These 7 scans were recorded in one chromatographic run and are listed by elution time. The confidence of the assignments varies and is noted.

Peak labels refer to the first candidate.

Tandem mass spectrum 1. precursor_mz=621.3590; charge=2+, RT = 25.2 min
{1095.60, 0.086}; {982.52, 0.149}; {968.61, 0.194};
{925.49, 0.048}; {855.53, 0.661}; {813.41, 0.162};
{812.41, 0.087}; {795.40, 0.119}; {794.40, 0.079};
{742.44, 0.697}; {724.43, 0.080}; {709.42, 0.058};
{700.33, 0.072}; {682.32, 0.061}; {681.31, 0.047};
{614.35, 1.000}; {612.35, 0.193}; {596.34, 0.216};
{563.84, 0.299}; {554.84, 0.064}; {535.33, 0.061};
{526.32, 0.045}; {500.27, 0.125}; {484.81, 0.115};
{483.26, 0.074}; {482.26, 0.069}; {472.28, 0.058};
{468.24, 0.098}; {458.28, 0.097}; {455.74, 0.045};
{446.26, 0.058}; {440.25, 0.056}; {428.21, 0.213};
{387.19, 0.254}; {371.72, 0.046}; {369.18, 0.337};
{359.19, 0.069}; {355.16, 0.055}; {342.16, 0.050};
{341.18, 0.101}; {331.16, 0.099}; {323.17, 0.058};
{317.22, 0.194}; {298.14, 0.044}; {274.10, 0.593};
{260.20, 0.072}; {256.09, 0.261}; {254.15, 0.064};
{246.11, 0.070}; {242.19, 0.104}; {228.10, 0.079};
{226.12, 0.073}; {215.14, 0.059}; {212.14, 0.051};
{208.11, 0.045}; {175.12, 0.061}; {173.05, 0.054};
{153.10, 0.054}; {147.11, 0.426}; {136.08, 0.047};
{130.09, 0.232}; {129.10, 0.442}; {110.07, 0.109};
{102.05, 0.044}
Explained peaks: 147.11: y(1), 260.20: y(2), 317.22: y(3), 446.26: y(4), 614.35: y(6), 742.44: y(7), 371.72: y(7)++, 855.53: y(8), 968.61: y(9), 484.81: y(9)++, 535.33: y(10)++, 563.84: y(11)++, 173.05: b(2), 274.10: b(3), 387.19: b(4), 500.27: b(5), 925.49: b(9), 982.52: b(10), 1095.60: b(11), 129.10: y(1)-H2O, 130.09: y(1)-NH3, 242.19: y(2)-H2O, 596.34: y(6)-H2O, 724.43: y(7)-H2O, 526.32: y(10)-H2O++, 554.84: y(11)-H2O++, 256.09: b(3)-H2O, 369.18: b(4)-H2O, 482.26: b(5)-H2O, 246.11: a(3), 359.19: a(4), 472.28: a(5), 612.35: prec-H2O++, 215.14: int. TL, 298.14: int. PAE, 355.16: int. PAEG, 468.24: int. PAEGI, 102.05: E immonium
Match: DGTLLKPAEGIK [99%]
Bond coverage: 10 of 11
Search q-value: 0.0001
Neutral mass: 1240.703 Da

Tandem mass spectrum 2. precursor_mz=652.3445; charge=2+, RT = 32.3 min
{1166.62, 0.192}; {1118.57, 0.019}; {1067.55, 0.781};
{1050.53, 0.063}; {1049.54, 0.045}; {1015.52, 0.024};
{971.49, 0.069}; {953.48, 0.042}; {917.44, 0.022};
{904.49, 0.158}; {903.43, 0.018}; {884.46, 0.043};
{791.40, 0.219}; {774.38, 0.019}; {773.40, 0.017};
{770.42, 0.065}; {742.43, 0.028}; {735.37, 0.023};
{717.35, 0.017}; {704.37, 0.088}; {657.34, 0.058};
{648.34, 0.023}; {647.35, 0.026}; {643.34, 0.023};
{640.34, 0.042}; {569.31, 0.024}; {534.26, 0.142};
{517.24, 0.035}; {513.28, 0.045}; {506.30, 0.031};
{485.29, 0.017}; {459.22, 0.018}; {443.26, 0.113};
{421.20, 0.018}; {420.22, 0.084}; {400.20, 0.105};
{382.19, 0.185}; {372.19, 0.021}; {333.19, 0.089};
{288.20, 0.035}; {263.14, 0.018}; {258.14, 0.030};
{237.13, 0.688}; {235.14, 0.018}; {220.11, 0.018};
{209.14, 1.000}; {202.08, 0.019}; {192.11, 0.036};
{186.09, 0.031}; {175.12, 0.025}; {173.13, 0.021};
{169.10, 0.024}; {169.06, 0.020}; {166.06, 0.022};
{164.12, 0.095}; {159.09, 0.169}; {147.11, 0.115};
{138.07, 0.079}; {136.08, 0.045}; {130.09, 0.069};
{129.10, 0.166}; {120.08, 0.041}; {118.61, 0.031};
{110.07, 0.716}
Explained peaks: 147.11: y(1), 333.19: y(2), 420.22: y(3), 534.26: y(4), 647.35: y(5), 704.37: y(6), 791.40: y(7), 904.49: y(8), 1067.55: y(9), 1166.62: y(10), 237.13: b(2), 400.20: b(3), 513.28: b(4), 657.34: b(6), 770.42: b(7), 884.46: b(8), 971.49: b(9), 129.10: y(1)-H2O, 130.09: y(1)-NH3, 517.24: y(4)-NH3, 773.40: y(7)-H2O, 774.38: y(7)-NH3, 1049.54: y(9)-H2O, 1050.53: y(9)-NH3, 382.19: b(3)-H2O, 953.48: b(9)-H2O, 209.14: a(2), 485.29: a(4), 742.43: a(7), 643.34: prec-H2O++, 202.08: int. NS, 235.14: int. VY-CO, 258.14: int. LSG, 263.14: int. VY, 372.19: int. SGIN, 110.07: H immonium, 136.08: Y immonium, 159.09: W immonium
Match: HVYLSGINSWK [99%]
Bond coverage: 10 of 10
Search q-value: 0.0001
Neutral mass: 1302.674 Da

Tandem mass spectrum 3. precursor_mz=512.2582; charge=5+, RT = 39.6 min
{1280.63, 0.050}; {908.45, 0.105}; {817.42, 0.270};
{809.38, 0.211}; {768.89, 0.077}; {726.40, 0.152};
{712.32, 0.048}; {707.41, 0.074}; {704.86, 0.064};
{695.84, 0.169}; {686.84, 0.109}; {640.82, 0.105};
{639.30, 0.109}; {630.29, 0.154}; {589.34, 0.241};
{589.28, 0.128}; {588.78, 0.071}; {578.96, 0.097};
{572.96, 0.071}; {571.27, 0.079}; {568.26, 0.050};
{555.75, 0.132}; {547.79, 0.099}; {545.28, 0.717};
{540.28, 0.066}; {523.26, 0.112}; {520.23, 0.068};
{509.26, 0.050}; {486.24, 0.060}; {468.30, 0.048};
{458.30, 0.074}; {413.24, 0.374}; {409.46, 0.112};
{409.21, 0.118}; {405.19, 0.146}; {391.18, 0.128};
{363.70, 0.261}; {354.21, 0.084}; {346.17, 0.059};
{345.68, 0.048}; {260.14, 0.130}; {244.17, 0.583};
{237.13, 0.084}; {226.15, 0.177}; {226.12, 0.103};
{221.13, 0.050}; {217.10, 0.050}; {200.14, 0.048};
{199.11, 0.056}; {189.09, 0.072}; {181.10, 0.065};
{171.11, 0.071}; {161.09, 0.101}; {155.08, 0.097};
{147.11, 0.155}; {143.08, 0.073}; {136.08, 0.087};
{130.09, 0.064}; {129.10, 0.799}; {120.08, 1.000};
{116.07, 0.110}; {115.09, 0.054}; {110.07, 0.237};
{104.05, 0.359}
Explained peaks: 147.11: y(1), 244.17: y(2), 458.30: y(4), 589.34: y(5), 726.40: y(6), 363.70: y(6)++, 413.24: y(7)++, 547.79: y(10)++, 1280.63: y(12), 640.82: y(12)++, 704.86: y(13)++, 768.89: y(15)++, 817.42: y(16)++, 545.28: y(16)+++, 578.96: y(17)+++, 260.14: b(2), 391.18: b(3), 589.28: b(5), 129.10: y(1)-H2O, 130.09: y(1)-NH3, 226.15: y(2)-H2O, 571.27: b(5)-H2O, 155.08: int. PG, 161.09: int. ST-CO, 171.11: int. PT-CO, 181.10: int. PT-H2O, 189.09: int. ST, 199.11: int. PT, 200.14: int. AK, 226.12: int. PGA, 237.13: int. VH, 346.17: int. PTF, 354.21: int. PGAK, 540.28: int. PGAKGE, 104.05: M immonium, 110.07: H immonium, 120.08: F immonium
Match: MKMPTFSTPGAKGEGPDVHMTLPK [99%]
Bond coverage: 15 of 23
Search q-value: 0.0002
Neutral mass: 2556.255 Da

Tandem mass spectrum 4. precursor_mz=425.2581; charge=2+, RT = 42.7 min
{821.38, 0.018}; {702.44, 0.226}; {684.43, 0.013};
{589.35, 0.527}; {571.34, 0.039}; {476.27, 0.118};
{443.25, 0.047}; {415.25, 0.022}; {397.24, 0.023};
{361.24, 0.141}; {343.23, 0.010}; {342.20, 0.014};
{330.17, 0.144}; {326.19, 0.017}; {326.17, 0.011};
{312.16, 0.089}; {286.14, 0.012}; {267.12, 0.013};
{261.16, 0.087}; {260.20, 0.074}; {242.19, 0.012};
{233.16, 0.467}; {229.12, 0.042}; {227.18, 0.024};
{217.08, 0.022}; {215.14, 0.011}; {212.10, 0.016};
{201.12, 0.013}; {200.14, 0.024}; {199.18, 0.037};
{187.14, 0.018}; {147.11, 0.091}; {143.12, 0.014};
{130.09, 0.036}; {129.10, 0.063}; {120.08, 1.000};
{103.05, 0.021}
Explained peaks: 147.11: y(1), 260.20: y(2), 361.24: y(3), 476.27: y(4), 589.35: y(5), 702.44: y(6), 261.16: b(2), 129.10: y(1)-H2O, 130.09: y(1)-NH3, 242.19: y(2)-H2O, 343.23: y(3)-H2O, 571.34: y(5)-H2O, 684.43: y(6)-H2O, 233.16: a(2), 187.14: int. TL-CO, 199.18: int. LL-CO, 201.12: int. LD-CO, 215.14: int. TL, 217.08: int. DT, 227.18: int. LL, 229.12: int. LD, 312.16: int. LDT-H2O, 330.17: int. LDT, 342.20: int. LLD, 443.25: int. LLDT, 120.08: F immonium
Match: FLLDTLK [80%] or FILDTLK [15%]
Neutral mass: 848.502 Da

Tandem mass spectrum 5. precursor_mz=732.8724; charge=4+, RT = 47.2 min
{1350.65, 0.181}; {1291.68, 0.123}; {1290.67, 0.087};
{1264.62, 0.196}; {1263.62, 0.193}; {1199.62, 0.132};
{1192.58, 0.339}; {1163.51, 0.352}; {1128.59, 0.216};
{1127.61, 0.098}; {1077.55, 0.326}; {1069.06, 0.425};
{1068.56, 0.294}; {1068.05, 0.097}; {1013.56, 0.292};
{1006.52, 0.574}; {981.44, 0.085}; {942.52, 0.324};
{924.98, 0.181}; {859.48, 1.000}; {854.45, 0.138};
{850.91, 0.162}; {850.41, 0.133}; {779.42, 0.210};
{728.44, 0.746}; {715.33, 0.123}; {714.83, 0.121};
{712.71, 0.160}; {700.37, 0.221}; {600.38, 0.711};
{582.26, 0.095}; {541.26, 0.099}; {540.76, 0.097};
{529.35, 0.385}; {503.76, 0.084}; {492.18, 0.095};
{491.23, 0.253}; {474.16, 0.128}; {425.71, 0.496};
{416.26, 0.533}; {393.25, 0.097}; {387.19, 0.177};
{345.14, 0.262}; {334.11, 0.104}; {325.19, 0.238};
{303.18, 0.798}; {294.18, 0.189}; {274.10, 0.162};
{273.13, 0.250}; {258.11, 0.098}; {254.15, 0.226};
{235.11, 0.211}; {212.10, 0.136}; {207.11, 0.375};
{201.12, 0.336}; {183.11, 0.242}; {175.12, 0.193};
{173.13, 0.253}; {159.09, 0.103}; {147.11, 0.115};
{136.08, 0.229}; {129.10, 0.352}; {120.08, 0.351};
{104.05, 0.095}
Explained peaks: 147.11: y(1), 294.18: y(2), 393.25: y(3), 1013.56: y(8), 1127.61: y(9), 1290.67: y(10), 779.42: y(13)++, 924.98: y(16)++, 850.41: b(8), 425.71: b(8)++, 981.44: b(9), 491.23: b(9)++, 540.76: b(10)++, 714.83: b(14)++, 129.10: y(1)-H2O, 1192.58: y(21)-H2O++, 104.05: M immonium, 120.08: F immonium, 136.08: Y immonium, 541.26: b(10)++ iso1, 715.33: b(14)++ iso1, 1291.68: y(10) iso1
Match: KPDVSHGEMVSGFGPIYNYKDTIVFK [90%]
Bond coverage: 11 of 25
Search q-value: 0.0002
Neutral mass: 2927.460 Da
Probably co-isolated: ISADAMM[Oxidation]QALLGAR, charge 2, m/z 732.37; its peaks: 175.12: y(1), 201.12: b(2), 303.18: y(3), 387.19: b(4), 416.26: y(4), 529.35: y(5), 600.38: y(6), 728.44: y(7), 1006.52: y(9), 1077.55: y(10), 1263.62: y(12), 1350.65: y(13)

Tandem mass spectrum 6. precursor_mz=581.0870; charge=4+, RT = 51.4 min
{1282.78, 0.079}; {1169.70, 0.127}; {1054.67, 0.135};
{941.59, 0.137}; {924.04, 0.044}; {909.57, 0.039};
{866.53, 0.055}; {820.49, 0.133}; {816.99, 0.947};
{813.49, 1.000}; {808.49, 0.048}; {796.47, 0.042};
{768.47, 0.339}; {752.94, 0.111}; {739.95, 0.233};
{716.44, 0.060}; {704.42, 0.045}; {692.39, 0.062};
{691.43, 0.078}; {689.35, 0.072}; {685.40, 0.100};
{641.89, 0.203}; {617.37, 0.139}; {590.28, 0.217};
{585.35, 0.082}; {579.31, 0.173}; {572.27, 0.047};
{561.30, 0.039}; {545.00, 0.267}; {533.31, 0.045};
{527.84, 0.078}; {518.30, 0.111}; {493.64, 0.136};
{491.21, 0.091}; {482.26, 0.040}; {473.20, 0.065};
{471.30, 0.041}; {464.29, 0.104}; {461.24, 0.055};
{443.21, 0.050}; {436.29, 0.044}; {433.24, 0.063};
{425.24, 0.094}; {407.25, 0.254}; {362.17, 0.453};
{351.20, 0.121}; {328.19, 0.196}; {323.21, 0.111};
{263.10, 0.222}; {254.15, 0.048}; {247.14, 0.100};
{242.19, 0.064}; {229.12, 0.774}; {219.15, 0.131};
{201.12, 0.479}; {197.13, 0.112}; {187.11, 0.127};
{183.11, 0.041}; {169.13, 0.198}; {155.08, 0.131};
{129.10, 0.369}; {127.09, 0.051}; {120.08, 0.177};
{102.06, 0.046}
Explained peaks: 518.30: y(4), 617.37: y(5), 716.44: y(6), 813.49: y(7), 407.25: y(7)++, 941.59: y(8), 471.30: y(8)++, 1054.67: y(9), 527.84: y(9)++, 1169.70: y(10), 585.35: y(10)++, 1282.78: y(11), 641.89: y(11)++, 691.43: y(12)++, 739.95: y(13)++, 493.64: y(13)+++, 768.47: y(14)++, 816.99: y(15)++, 545.00: y(15)+++, 866.53: y(16)++, 924.04: y(17)++, 229.12: b(2), 328.19: b(3), 590.28: b(5), 689.35: b(6), 129.10: y(1)-H2O, 796.47: y(7)-NH3, 808.49: y(15)-NH3++, 572.27: b(5)-H2O, 201.12: a(2), 127.09: int. PG-CO, 155.08: int. PG, 169.13: int. VP-CO, 197.13: int. VP, 219.15: int. VF-CO, 242.19: int. LK, 247.14: int. VF, 254.15: int. VPG, 263.10: int. FD, 351.20: int. VPGP, 362.17: int. VFD, 425.24: int. PVLD, 461.24: int. VFDV, 464.29: int. PGPVL, 491.21: int. EVFD, 579.31: int. PGPVLD, 102.06: E immonium, 120.08: F immonium
Match: VEVFDVPGPVLDLKPVVTNRK [99%]
Bond coverage: 16 of 20
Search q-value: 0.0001
Neutral mass: 2320.319 Da

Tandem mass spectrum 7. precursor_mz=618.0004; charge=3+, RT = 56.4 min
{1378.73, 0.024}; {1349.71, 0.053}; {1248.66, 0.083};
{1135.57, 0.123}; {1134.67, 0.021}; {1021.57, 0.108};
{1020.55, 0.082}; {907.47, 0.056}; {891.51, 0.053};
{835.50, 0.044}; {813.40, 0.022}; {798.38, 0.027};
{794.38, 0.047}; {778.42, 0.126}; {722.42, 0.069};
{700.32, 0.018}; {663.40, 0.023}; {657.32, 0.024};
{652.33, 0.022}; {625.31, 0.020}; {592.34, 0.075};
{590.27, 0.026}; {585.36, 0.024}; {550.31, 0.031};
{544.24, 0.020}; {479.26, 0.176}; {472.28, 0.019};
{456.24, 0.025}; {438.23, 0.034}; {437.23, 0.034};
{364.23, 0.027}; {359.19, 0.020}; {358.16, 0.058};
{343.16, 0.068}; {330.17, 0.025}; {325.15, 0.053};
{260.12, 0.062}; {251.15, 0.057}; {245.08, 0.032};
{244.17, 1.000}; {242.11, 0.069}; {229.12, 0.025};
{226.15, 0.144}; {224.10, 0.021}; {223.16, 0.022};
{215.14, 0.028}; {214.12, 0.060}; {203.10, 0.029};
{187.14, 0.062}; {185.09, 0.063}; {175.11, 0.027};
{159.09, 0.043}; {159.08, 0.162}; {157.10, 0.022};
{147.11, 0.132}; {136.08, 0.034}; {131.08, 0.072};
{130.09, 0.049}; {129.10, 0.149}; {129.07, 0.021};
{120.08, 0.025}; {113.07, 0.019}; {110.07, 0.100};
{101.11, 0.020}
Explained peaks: 147.11: y(1), 244.17: y(2), 359.19: y(3), 472.28: y(4), 585.36: y(5), 722.42: y(6), 835.50: y(7), 1021.57: y(8), 1134.67: y(9), 1378.73: y(11), 159.08: b(2), 260.12: b(3), 129.10: y(1)-H2O, 130.09: y(1)-NH3, 226.15: y(2)-H2O, 242.11: b(3)-H2O, 343.16: b(4)-H2O, 456.24: b(5)-H2O, 700.32: b(7)-H2O, 813.40: b(8)-H2O, 625.31: b(11)-H2O++, 131.08: a(2), 175.11: int. TT-CO, 185.09: int. TT-H2O, 187.14: int. TL-CO, 203.10: int. TT, 215.14: int. TL, 223.16: int. LH-CO, 229.12: int. LD, 245.08: int. DE, 251.15: int. LH, 330.17: int. TLD, 358.16: int. LDE, 364.23: int. LHI, 437.23: int. WLH, 479.26: int. HILD, 544.24: int. DEIW, 550.31: int. IWLH, 101.11: K immonium, 110.07: H immonium, 159.09: W immonium
Match: TGTTLDEIWLHILDPK [99%]
Bond coverage: 12 of 15
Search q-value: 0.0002
Neutral mass: 1850.979 Da

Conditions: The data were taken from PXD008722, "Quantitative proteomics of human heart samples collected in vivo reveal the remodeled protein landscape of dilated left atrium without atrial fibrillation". Species: Homo sapiens. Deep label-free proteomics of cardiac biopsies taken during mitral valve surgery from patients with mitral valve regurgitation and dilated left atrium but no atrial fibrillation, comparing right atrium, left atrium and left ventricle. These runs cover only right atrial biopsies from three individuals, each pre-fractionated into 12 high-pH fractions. Digest: trypsin. Measured on Q Exactive (HCD).